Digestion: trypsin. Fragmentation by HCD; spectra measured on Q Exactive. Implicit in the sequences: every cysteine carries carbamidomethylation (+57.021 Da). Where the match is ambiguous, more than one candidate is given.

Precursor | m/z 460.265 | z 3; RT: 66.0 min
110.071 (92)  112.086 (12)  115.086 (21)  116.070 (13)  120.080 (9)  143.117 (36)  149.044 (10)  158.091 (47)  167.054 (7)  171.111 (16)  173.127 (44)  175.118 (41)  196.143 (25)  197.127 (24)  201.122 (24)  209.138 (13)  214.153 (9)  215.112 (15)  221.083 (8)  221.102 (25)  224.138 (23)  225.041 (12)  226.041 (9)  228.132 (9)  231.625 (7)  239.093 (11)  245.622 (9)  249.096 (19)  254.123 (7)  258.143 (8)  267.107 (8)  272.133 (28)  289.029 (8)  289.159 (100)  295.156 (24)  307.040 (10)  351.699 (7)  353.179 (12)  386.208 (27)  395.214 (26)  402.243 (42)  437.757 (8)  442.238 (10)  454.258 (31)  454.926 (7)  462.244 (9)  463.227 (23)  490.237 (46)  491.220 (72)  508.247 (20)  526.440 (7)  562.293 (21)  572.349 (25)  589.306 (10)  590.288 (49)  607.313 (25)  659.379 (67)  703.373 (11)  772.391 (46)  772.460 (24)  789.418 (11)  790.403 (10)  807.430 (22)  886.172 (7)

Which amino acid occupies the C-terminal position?
R, arginine.

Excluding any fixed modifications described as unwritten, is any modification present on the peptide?
None.

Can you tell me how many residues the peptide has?
13 amino acid residues.

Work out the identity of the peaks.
[(175.118, "y1 +R"), (289.159, "y3 +GG"), (402.243, "y4 +L"), (572.349, "y6 +IG"), (659.379, "y7 +S"), (772.460, "y8 +L"), (508.247, "b4"), (607.313, "b5 +V"), (807.430, "b7 +LS"), (158.091, "y1-NH3"), (215.112, "y2-NH3"), (272.133, "y3-NH3"), (442.238, "y5-NH3"), (224.138, "b2-H2O"), (353.179, "b3-H2O"), (490.237, "b4-H2O"), (491.220, "b4-NH3"), (245.622, "b4-H2O++"), (589.306, "b5-H2O"), (590.288, "b5-NH3"), (295.156, "b5-H2O++"), (703.373, "b6-NH3"), (351.699, "b6-H2O++"), (789.418, "b7-H2O"), (790.403, "b7-NH3"), (395.214, "b7-H2O++"), (214.153, "a2"), (454.258, "parent-H2O+++"), (143.117, "internal-IG-CO"), (171.111, "internal-IG"), (173.127, "internal-LS-CO"), (201.122, "internal-LS"), (228.132, "internal-GLG"), (249.096, "internal-EH-H2O"), (258.143, "internal-SIG"), (267.107, "internal-EH"), (110.071, "imm(H)"), (112.086, "imm(R-NH3)")]

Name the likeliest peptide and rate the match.
QLEHVLSIGLGGR [0.99]

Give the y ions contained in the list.
y1, y3, y4, y6, y7 and y8.

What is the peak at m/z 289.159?
The ion y3 gives the peak at m/z 289.159; it corresponds to the last 3 residues (GGR), charge 1+.